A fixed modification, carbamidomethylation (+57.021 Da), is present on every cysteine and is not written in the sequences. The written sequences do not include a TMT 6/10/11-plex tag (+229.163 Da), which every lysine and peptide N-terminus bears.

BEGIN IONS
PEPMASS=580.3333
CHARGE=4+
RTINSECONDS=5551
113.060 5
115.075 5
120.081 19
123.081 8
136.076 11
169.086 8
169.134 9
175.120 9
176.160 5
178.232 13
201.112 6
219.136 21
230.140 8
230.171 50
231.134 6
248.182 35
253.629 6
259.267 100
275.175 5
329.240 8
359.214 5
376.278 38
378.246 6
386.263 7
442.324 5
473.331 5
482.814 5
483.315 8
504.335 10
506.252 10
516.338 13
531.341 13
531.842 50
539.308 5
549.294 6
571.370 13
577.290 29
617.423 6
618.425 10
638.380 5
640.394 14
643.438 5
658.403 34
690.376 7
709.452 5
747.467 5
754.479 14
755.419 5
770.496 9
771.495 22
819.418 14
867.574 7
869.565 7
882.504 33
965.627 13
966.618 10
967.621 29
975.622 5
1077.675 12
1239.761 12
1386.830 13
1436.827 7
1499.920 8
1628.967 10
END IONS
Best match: EM(+15.99)ALELFKPFVM(+31.99)K
Confidence: 90%
Molecular formula: C99[13C]12H179N18[15N]3O27S2
Theoretical neutral mass: 2317.3034 Da
Precursor error: +0.3 ppm
Bond coverage: 11 of 12
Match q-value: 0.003
Protein: DNA-directed RNA polymerase subunit beta' (rpoC, P37871)
Residues: 360-372
Explained peaks:
y1: 376.278
y2: 539.308
y3: 638.380
y5: 882.504
y6: 1239.761
y7: 1386.830
y8: 1499.920
y9: 1628.967
b1: 359.214
b2: 506.252
b3: 577.290
b4: 690.376
b5: 819.418
b8: 1436.827
b5-CH4SO: 755.419
a3: 549.294
internal LFK: 618.425
internal ELFK: 747.467
immonium F: 120.081
intact tag: 230.171

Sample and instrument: Sample: Bacillus subtilis PY79. The sample: strain: PY79; material: mature spores; extract: high pH reversed-phase peptide fraction; fraction: 7. Enzyme: trypsin. Measurements were performed with Orbitrap Fusion as the instrument.